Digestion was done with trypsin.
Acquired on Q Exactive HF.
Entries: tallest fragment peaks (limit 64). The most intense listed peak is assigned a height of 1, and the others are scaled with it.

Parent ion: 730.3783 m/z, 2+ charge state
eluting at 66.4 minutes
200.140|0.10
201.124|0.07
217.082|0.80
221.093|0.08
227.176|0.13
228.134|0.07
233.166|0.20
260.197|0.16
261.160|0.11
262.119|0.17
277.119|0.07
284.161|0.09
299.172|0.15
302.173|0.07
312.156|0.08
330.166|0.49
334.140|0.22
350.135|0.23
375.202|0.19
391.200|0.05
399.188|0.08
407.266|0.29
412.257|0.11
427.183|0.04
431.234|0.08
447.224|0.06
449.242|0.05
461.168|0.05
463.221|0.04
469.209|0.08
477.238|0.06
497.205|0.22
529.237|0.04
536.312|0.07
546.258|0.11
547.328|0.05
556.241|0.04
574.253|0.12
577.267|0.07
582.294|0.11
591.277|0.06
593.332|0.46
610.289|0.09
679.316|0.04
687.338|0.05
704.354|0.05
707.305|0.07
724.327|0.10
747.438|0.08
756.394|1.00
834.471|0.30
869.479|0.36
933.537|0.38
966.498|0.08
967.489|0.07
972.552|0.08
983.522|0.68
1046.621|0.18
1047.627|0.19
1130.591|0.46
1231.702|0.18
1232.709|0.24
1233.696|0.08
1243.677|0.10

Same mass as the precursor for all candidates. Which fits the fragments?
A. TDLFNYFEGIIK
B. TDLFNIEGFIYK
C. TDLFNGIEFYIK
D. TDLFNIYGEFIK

Answer: D
b and y ions that find a matching peak: 9 for A, 10 for B, 9 for C and 13 for D.

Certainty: 0.99
Peak annotations: 260.197 is y2, 407.266 is y3, 536.312 is y4, 593.332 is y5, 756.394 is y6, 869.479 is y7, 983.522 is y8, 1130.591 is y9, 1243.677 is y10, 217.082 is b2, 330.166 is b3, 477.238 is b4, 591.277 is b5, 966.498 is y8-NH3, 312.156 is b3-H2O, 574.253 is b5-NH3, 687.338 is b6-NH3, 302.173 is a3, 449.242 is a4, 200.140 is int(NI-CO), 221.093 is int(YG), 228.134 is int(NI), 233.166 is int(LF-CO), 261.160 is int(LF), 262.119 is int(FN), 277.119 is int(EF), 334.140 is int(GEF), 350.135 is int(YGE), 375.202 is int(LFN), 391.200 is int(NIY), 447.224 is int(GEFI), 463.221 is int(IYGE), 497.205 is int(YGEF)